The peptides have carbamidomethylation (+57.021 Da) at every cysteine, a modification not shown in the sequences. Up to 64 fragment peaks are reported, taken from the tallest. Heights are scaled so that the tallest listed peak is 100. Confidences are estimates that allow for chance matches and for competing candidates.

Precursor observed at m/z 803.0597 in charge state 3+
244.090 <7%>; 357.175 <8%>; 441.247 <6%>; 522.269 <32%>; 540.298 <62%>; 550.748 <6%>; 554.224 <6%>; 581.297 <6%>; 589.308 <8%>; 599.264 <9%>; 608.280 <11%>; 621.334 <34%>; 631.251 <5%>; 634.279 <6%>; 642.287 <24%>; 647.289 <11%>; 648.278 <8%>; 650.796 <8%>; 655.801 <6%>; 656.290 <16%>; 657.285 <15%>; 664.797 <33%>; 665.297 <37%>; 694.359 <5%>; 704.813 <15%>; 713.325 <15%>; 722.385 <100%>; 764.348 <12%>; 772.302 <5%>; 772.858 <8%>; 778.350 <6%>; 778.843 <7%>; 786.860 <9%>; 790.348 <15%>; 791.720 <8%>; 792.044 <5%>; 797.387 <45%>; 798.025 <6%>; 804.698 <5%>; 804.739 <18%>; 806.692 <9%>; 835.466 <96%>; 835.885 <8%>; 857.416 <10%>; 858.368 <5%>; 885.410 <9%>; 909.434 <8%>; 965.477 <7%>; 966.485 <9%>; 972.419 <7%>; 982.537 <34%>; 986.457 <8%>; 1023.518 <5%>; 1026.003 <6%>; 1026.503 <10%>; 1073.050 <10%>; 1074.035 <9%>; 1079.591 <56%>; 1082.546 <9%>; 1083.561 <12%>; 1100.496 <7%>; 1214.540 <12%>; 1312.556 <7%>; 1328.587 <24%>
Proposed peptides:
  NEISLHYENNNPFLTVNNM(+15.99)K: 90%
Formula: C104H159N29O35S
Calculated monoisotopic mass: 2406.1274 Da
Error: +12.4 ppm
Matched intensity: 32%
Precursor neutral mass: 2406.157 Da
Assigned peaks: precursor-NH3+++ = 797.387, b(11)++ isotope = 665.297, b(11)++ = 664.797, b(11)+ = 1328.587, b(11)-NH3++ = 656.290, b(12)-NH3++ = 704.813, b(12)++ = 713.325, b(10)+ = 1214.540, b(7)+ = 857.416, y(17)++ isotope = 1026.503, b(15)-NH3++ = 885.410, y(18)++ = 1082.546, b(10)-NH3++ = 599.264, b(13)++ = 786.860, y(18)-NH3++ = 1074.035, b(3)+ = 357.175, b(8)+ = 986.457, b(2)+ = 244.090, b(9)+ = 1100.496, y(8)-NH3+ = 965.477, b(9)++ = 550.748, b(11)-H2O++ = 655.801, b(13)-NH3++ = 778.350, y(17)++ = 1026.003, b(6)+ = 694.359

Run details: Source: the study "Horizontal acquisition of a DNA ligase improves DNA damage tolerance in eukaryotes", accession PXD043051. The sample was sourced from Adineta vaga. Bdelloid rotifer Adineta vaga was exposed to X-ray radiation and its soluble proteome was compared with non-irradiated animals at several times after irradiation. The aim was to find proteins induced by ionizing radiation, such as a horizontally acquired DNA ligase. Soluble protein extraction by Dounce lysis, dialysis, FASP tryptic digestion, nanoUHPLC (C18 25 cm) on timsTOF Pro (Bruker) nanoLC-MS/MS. The digesting enzyme was trypsin. Which instrument? timsTOF Pro.